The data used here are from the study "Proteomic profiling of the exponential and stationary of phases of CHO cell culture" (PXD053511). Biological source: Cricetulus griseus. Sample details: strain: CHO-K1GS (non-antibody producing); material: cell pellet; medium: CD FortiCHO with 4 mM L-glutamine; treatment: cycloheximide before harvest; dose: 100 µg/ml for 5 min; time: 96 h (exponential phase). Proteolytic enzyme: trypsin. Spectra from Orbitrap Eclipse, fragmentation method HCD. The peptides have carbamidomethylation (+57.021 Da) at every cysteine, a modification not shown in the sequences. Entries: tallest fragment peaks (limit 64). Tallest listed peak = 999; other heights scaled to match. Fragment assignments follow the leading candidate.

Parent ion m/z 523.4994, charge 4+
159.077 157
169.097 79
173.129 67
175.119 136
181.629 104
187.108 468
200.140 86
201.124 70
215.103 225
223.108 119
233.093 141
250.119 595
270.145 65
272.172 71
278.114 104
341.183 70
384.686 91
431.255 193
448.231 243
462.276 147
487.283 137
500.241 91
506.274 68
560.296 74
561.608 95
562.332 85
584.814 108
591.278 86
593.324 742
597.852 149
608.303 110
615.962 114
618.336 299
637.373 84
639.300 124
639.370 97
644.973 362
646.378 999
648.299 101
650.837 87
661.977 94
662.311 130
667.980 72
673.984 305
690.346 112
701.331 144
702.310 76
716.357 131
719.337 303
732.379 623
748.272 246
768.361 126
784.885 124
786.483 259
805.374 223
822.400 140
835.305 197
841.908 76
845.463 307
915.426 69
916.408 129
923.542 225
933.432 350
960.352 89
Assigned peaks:
b2	159.077
y1	175.119
int PDK	341.183
y3	448.231
y8++	487.283
y14+++	561.608
y10-NH3++	584.814
y10++	593.324
y15+++	615.962
y5	618.336
y16+++	644.973
y11++	650.837
y17+++	673.984
y12++	716.357
y6	732.379
y13++	784.885
y14++	841.908
y7	845.463
b16++	915.426
Interpretation: ASSYNHMDPDKLNGLWSR
Match probability: 99%
Modifications: none
Formula: C90H135N27O29S
Calculated mass: 2089.9640 Da
Precursor error: +2.2 ppm
Observed mass: 2089.968 Da
Residues whose order the peaks leave open: P9-D10, G14-L15